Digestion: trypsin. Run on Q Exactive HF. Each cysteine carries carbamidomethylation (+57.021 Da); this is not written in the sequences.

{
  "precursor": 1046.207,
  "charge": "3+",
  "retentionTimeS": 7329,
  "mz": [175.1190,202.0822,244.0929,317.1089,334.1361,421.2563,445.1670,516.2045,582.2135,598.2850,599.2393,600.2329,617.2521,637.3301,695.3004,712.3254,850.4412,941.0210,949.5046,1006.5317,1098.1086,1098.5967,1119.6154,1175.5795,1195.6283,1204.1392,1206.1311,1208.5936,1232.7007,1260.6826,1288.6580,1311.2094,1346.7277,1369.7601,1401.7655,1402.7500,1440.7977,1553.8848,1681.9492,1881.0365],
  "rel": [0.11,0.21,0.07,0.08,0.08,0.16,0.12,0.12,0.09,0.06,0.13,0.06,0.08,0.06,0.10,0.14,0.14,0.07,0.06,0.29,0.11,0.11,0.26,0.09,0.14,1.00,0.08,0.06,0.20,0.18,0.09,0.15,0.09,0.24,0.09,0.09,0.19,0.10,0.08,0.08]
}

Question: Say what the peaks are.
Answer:
175.1190: y1+
421.2563: y3+
637.3301: y5+
850.4412: y7+
949.5046: y8+
1006.5317: y9+
1119.6154: y10+
1232.7007: y11+
1369.7601: y12+
1440.7977: y13+
1553.8848: y14+
1681.9492: y15+
1881.0365: y17+
941.0210: y17++
1098.1086: y20++
1204.1392: y22++
1260.6826: y23++
1311.2094: y24++
1346.7277: y25++
202.0822: b2+
317.1089: b3+
445.1670: b4+
516.2045: b5+
617.2521: b6+
1195.6283: y22-NH3++
599.2393: b6-H2O+
712.3254: b7-H2O+
244.0929: internal DQ
598.2850: internal PDNTVA

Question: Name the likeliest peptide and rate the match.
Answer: NSDQATLPDNTVAQQLAHLLGVNVTDFVR, 99%

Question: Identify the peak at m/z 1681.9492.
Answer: Peak m/z 1681.9492 -> y15+: the last 15 residues (QLAHLLGVNVTDFVR), charge 1+.

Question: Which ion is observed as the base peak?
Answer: mz=1204.1392; ion=y22++; description=the last 22 residues (PDNTVAQQLAHLLGVNVTDFVR), charge 2+

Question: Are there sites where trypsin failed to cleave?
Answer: No, none.

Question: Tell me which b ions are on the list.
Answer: b2, b3, b4, b5 and b6.